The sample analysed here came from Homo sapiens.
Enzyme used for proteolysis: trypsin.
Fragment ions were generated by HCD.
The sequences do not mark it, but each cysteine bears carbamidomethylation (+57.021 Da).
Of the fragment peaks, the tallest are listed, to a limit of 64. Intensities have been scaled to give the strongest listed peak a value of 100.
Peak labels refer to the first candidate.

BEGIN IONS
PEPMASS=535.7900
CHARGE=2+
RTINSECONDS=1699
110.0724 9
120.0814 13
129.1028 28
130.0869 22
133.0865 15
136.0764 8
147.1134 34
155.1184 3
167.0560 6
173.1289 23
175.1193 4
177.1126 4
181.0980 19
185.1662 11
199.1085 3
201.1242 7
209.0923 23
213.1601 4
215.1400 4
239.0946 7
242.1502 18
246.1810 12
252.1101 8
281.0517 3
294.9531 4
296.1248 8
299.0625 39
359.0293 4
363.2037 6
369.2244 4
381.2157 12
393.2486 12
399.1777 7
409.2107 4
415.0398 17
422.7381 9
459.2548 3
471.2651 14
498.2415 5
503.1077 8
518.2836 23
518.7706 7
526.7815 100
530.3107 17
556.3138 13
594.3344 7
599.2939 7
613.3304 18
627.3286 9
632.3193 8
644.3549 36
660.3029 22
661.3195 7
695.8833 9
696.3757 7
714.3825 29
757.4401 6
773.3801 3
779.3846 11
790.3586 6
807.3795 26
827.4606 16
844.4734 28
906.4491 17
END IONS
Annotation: precursor-H2O^2 526.7815, y(5) 644.3549, y(1) 147.1134, y(1)-H2O 129.1028, y(7) 844.4734, b(7)-H2O 807.3795, int. SI-CO 173.1289, b(2)-H2O 209.0923, y(1)-NH3 130.0869, b(6)-H2O 660.3029, b(8)-H2O 906.4491, y(4) 530.3107, y(8)^2 471.2651, imm. F 120.0814, y(3) 393.2486, y(2) 246.1810, imm. H 110.0724, y(7)^2 422.7381, y(5)-NH3 627.3286, b(3)-H2O 296.1248, int. NH 252.1101, int. NHF 399.1777, int. SI 201.1242, y(6) 757.4401, b(4)-H2O 409.2107, a(2) 199.1085
Proposed sequence: EPSINHFVK - 0.90
Monoisotopic mass: 1069.5556 Da | Error: +9.1 ppm | Explained intensity: 57% | Protein match: YEATS domain-containing protein 2 (YEATS2, Q9ULM3) | Organism: Homo sapiens | Stretches of unproven order: none